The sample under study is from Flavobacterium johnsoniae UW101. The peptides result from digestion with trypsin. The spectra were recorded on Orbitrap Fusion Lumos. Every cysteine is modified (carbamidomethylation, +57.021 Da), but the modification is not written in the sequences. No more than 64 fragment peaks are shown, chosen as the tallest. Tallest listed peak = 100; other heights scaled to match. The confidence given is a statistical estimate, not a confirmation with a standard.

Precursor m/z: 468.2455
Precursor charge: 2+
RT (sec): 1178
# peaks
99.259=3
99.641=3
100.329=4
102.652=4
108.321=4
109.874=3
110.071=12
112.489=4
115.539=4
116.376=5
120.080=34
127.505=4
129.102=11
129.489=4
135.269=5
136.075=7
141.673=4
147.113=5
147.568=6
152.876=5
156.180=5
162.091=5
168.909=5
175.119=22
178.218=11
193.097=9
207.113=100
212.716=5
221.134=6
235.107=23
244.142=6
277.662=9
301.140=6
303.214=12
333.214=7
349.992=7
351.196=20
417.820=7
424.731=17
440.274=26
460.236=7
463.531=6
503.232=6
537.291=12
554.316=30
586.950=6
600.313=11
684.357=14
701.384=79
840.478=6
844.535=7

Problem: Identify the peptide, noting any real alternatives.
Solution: SFFNHKR (99%)

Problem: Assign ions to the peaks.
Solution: 207.113 is a2 | 701.384 is y5 | 120.080 is imm(F) | 554.316 is y4 | 440.274 is y3 | 235.107 is b2 | 175.119 is y1 | 351.196 is y5++ | 424.731 is y6++ | 684.357 is y5-NH3 | 110.071 is imm(H) | 303.214 is y2 | 537.291 is y4-NH3 | 277.662 is y4++

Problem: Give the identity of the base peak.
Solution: Ion: a2. m/z: 207.113. Corresponds to the first 2 residues (SF), charge 1+, minus CO.

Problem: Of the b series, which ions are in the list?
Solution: b2.

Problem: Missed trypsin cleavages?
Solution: 1 (after K6).